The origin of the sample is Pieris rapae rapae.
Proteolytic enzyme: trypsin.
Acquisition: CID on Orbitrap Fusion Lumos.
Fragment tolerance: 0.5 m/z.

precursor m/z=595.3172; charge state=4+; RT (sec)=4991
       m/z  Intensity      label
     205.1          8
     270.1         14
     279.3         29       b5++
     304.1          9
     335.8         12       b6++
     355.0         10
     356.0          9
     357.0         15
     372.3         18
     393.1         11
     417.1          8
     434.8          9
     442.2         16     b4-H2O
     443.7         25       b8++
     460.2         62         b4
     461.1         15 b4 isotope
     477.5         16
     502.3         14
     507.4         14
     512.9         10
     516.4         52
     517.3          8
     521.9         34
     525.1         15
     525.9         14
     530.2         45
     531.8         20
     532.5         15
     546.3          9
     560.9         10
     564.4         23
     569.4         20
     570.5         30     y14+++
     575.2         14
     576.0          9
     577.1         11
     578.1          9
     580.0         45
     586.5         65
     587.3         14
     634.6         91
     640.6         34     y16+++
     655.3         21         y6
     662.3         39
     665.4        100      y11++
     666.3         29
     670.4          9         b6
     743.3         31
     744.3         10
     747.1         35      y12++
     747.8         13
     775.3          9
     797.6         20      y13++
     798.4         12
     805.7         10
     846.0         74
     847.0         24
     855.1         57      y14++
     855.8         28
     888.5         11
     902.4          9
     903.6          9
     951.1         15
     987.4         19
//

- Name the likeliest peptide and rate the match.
    RTTTPLDTYFNHYINLPLAK [0.99]

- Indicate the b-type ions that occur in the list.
  b4, b5, b6 and b8.

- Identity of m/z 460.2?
  It is b4 at m/z 460.2: the first 4 residues (RTTT), charge 1+.

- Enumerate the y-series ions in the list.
  y6, y11, y12, y13, y14 and y16.